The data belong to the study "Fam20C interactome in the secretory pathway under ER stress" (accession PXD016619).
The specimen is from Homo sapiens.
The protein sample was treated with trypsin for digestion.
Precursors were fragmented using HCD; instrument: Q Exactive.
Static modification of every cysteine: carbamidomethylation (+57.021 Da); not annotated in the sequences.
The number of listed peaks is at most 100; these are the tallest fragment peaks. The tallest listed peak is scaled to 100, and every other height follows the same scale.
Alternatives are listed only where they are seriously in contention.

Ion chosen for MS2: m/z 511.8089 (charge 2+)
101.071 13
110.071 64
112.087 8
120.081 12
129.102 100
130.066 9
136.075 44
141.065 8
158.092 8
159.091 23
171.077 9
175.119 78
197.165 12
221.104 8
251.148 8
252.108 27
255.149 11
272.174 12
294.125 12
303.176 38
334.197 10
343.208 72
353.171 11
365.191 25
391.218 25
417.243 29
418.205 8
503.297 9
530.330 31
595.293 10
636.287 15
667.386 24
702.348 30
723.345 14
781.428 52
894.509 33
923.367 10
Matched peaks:
* 110.071 = H immonium
* 112.087 = R-NH3 immonium
* 158.092 = y1-NH3
* 175.119 = y1
* 334.197 = y5++
* 365.191 = int. LNH
* 391.218 = y6++
* 417.243 = y3
* 503.297 = prec-NH3++
* 530.330 = y4
* 667.386 = y5
* 781.428 = y6
* 894.509 = y7
Best candidate: KLNHLLER
Estimated confidence: 0.99
Alternative assignments: none close
PTMs: none | Chemical formula: C45H79N15O12 | Calculated monoisotopic mass: 1021.6033 Da | Precursor error: -0.0 ppm | Explained intensity: 43% | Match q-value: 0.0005 | Protein's organism: Homo sapiens